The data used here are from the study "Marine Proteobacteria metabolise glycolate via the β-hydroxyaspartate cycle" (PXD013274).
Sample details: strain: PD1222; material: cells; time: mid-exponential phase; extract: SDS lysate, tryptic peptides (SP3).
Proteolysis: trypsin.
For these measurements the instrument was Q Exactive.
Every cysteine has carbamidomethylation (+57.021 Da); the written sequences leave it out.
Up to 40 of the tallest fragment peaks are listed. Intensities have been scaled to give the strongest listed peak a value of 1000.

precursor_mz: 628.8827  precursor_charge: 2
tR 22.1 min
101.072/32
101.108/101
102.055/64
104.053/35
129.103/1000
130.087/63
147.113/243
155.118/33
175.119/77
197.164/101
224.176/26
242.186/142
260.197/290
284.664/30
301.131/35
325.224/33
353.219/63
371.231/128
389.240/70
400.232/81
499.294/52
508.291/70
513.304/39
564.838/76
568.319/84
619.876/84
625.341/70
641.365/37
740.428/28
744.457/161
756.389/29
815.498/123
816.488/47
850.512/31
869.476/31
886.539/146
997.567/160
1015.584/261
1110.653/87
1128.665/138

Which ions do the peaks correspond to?
147.11 y1
260.20 y2
389.24 y3
744.46 y7
815.50 y8
886.54 y9
1015.58 y10
508.29 y10²⁺
1128.67 y11
564.84 y11²⁺
242.19 b2
371.23 b3
513.30 b5
641.37 b7
997.57 b10
499.29 b10²⁺
1110.65 b11
129.10 y1-H2O
130.09 y1-NH3
224.18 b2-H2O
353.22 b3-H2O
850.51 b9-H2O
101.11 a1
619.88 p-H2O²⁺
102.06 Imm-E

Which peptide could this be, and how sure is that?
#1 KLEAAGAKVELK [confident]

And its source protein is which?
Large ribosomal subunit protein bL12 (rplL, A1B014), residues 113 to 124.

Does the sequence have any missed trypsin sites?
Uncut after K1 and K8; total 2.